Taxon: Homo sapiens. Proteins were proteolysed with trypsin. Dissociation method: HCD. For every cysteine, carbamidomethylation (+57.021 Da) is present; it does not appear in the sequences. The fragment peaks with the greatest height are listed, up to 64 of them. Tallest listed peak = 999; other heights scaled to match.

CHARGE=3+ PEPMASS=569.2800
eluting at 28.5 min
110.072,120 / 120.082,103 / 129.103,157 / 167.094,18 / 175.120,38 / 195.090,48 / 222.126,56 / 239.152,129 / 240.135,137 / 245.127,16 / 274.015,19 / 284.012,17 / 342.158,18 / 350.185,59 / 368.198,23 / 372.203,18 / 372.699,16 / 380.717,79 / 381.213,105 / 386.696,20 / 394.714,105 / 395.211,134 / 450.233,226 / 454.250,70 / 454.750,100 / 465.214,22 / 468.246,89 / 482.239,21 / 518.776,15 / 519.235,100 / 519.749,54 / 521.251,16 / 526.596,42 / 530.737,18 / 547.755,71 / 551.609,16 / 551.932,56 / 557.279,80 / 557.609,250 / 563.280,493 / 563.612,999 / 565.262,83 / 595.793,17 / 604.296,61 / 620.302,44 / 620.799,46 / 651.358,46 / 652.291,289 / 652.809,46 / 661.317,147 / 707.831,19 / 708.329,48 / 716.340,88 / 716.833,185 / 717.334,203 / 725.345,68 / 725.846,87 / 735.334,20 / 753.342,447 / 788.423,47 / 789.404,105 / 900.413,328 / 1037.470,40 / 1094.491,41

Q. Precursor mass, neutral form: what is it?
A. Using (m/z − 1.00728) × 3, the mass is 1704.818 Da.

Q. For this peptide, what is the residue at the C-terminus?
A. Arginine, written R.

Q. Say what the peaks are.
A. 175.120 -> y1; 450.233 -> y4; 565.262 -> y5; 652.291 -> y6; 753.342 -> y7; 900.413 -> y8; 1037.470 -> y9; 519.235 -> y9²⁺; 1094.491 -> y10; 547.755 -> y10²⁺; 604.296 -> y11²⁺; 661.317 -> y12²⁺; 725.345 -> y13²⁺; 526.596 -> y14³⁺; 245.127 -> y2-NH3; 735.334 -> y7-H2O; 652.809 -> y12-NH3²⁺; 716.340 -> y13-H2O²⁺; 716.833 -> y13-NH3²⁺; 239.152 -> b2-H2O; 240.135 -> b2-NH3; 368.198 -> b3-NH3; 482.239 -> b4-NH3; 651.358 -> b6-H2O; 788.423 -> b7-H2O; 789.404 -> b7-NH3; 394.714 -> b7-H2O²⁺; 395.211 -> b7-NH3²⁺; 468.246 -> b8-H2O²⁺; 518.776 -> b9-H2O²⁺; 620.302 -> b11-NH3²⁺; 563.280 -> precursor-H2O³⁺; 563.612 -> precursor-NH3³⁺; 167.094 -> internal GH-CO; 195.090 -> internal GH; 342.158 -> internal GHF; 110.072 -> H immonium; 120.082 -> F immonium; 620.799 -> b11-NH3²⁺ isotope; 717.334 -> y13-NH3²⁺ isotope; 725.846 -> y13²⁺ isotope

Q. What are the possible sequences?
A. QKQNLGHFTSDTSSR
Match probability: 0.90